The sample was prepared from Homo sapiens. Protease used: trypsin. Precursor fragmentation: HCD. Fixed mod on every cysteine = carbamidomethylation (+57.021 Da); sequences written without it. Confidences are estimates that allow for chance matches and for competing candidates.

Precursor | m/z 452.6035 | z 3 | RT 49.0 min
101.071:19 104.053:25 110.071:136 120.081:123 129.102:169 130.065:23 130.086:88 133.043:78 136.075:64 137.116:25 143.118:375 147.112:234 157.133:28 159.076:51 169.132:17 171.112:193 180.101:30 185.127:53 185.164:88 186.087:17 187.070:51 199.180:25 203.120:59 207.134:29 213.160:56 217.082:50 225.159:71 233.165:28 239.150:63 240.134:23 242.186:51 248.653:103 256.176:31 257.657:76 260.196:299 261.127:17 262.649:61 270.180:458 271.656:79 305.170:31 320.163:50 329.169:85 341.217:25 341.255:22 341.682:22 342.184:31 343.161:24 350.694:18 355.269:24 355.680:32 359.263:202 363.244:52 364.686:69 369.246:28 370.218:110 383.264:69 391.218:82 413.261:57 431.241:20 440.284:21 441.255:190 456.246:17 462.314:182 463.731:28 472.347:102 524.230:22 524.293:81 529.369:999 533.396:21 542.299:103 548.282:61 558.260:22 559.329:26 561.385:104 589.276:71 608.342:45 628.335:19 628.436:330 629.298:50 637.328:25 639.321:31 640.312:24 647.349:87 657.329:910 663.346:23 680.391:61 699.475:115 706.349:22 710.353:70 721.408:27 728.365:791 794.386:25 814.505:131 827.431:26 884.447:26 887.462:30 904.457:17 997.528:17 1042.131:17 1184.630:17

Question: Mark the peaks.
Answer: 147.11 y1 +K, 260.20 y2 +L, 359.26 y3 +V, 472.35 y4 +I, 529.37 y5 +G, 628.44 y6 +V, 699.48 y7 +A, 814.51 y8 +D, 256.18 b2 +VR, 370.22 b3 +N, 441.26 b4 +A, 542.30 b5 +T, 271.66 b5(2+), 657.33 b6 +D, 329.17 b6(2+), 728.37 b7 +A, 364.69 b7(2+), 827.43 b8 +V, 884.45 b9 +G, 129.10 y1-H2O, 130.09 y1-NH3, 242.19 y2-H2O, 341.26 y3-H2O, 239.15 b2-NH3, 120.08 b2-NH3(2+), 524.29 b5-H2O, 262.65 b5-H2O(2+), 639.32 b6-H2O, 320.16 b6-H2O(2+), 710.35 b7-H2O, 355.68 b7-H2O(2+), 413.26 a4, 143.12 internal AV-CO, 159.08 internal DA-CO, 171.11 internal AV, 185.16 internal IV-CO, 186.09 internal NA, 187.07 internal DA, 213.16 internal IV, 217.08 internal TD, 270.18 internal VGI, 341.22 internal AVGI, 343.16 internal DAVG, 369.25 internal VGIV, 383.26 internal GIVL

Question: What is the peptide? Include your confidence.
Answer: VRNATDAVGIVLK
ID confidence: high, 99%

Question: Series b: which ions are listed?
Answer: b2, b3, b4, b5, b6, b7, b8 and b9.